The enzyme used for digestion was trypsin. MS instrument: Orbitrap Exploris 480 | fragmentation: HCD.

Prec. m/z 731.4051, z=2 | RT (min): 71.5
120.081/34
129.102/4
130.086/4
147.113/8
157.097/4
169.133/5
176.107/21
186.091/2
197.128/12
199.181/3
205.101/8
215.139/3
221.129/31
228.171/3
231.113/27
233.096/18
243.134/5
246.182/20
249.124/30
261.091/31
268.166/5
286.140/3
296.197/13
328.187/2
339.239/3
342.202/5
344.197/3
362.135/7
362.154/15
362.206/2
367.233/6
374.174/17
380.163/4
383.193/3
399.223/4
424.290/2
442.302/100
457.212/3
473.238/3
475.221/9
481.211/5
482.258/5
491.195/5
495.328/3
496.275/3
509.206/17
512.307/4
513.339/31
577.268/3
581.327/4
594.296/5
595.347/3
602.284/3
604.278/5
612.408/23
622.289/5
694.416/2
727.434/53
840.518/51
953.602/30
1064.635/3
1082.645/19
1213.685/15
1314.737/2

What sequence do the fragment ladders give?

Precursor: m/z 731.4051; charge: 2+; neutral mass: 1460.796 Da.

y ions, from the C-terminus, starting at water plus a proton (19.018):
y1 147.113: +128.095 = K
y2 246.182: +99.069 = V
y4 442.302: +196.120 = a mass that would fit P + V
y5 513.339: +71.037 = A
y6 612.408: +99.069 = V
y7 727.434: +115.026 = D
y8 840.518: +113.084 = L/I
y9 953.602: +113.084 = L/I
y10 1082.645: +129.043 = E
y11 1213.685: +131.040 = M
y12 1314.737: +101.052 = T
Gap from the last y ion to MH+: 147.07 = F

b-ion ladder, read starting at the N-terminus, from a single proton (1.007):
b2 249.124: +248.117 = a mass that would fit F + T
b3 380.163: +131.039 = M
b4 509.206: +129.043 = E
b5 622.289: +113.083 = L/I

That gives FTMELLDVA[196.120]VK; these steps do not settle the rest. L stands for leucine or isoleucine, which have the same mass.

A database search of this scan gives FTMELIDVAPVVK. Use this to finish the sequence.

196.120: PV, 196.121 by calculation
The whole peptide comes to 1460.795 Da, against 1460.796 measured.

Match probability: 0.99
Assignments: F immonium = 120.08, y1-H2O = 129.10, y1-NH3 = 130.09, y1 = 147.11, int(PV-CO) = 169.13, int(PV) = 197.13, int(TM-CO) = 205.10, int(EL-CO) = 215.14, a2 = 221.13, y2-H2O = 228.17, b2-H2O = 231.11, int(TM) = 233.10, int(EL) = 243.13, y2 = 246.18, b2 = 249.12, int(ME) = 261.09, int(VAP) = 268.17, int(DVA) = 286.14, int(PVV) = 296.20, int(IDV) = 328.19, int(LID) = 342.20, int(TME) = 362.14, b3-H2O = 362.15, int(VAPV) = 367.23, int(MEL) = 374.17, b3 = 380.16, int(DVAP) = 383.19, int(IDVA) = 399.22, y4-H2O = 424.29, y4 = 442.30, int(TMEL) = 475.22, a4 = 481.21, b4-H2O = 491.20, b4 = 509.21, y5 = 513.34, a5 = 594.30, b5-H2O = 604.28, y6 = 612.41, b5 = 622.29, y7 = 727.43, y8 = 840.52, y9 = 953.60, y10-H2O = 1064.64, y10 = 1082.65, y11 = 1213.69, y12 = 1314.74